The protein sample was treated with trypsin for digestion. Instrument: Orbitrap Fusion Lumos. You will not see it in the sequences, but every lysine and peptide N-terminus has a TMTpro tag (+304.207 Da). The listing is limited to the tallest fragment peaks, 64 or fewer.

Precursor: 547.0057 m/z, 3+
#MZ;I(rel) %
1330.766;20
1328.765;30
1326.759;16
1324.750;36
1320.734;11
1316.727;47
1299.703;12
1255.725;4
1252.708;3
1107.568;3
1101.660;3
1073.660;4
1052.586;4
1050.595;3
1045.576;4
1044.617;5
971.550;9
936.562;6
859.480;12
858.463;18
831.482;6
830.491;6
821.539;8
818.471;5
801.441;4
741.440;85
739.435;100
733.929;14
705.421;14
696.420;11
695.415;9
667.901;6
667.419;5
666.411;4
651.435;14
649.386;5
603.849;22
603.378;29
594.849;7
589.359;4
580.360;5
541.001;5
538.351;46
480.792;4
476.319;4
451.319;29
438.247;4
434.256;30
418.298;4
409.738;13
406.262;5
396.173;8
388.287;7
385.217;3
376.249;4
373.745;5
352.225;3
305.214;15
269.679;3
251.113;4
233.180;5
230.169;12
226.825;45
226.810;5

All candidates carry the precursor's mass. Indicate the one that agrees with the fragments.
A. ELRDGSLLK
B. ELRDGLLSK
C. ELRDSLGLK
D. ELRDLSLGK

Choose B, ELRDGLLSK.

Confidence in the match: 99%
Labelled peaks:
y2+	538.351
b1+	434.256
y1+	451.319
y8++	603.378
b5-NH3+	858.463
intact tag	305.214
y3+	651.435
b4++	409.738
b6-NH3+	971.550
y5+	821.539
b8++	594.849
y6+	936.562
b4+	818.471
a1+	406.262
precursor-H2O+++	541.001
b5++	438.247
a7+	1073.660
b4-NH3+	801.441
b3++	352.225
y2++	269.679
b7+	1101.660
internal LRD	385.217